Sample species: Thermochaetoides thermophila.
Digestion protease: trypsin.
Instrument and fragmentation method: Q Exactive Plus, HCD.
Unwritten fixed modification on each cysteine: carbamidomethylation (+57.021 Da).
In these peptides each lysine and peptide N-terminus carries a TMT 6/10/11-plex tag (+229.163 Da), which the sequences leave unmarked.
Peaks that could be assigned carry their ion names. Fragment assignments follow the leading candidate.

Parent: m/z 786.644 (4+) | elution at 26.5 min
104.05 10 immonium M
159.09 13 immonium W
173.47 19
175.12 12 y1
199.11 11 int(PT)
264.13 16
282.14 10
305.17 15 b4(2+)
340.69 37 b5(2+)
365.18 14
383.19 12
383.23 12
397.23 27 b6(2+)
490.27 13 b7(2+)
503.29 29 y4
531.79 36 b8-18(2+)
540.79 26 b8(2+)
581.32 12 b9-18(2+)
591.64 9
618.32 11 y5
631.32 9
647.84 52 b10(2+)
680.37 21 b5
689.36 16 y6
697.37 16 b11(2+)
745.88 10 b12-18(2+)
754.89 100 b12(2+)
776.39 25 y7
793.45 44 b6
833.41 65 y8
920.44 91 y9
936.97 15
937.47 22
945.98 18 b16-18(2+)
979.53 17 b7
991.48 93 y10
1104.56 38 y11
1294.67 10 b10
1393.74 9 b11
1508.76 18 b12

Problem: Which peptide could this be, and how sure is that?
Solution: GHQGAIWTVDVDPTTTMIASGSADNTIR (0.99)

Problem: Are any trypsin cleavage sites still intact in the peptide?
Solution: There are none.

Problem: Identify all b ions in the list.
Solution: b4, b5, b6, b7, b8, b10, b11 and b12.

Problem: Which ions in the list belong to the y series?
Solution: y1, y4, y5, y6, y7, y8, y9, y10 and y11.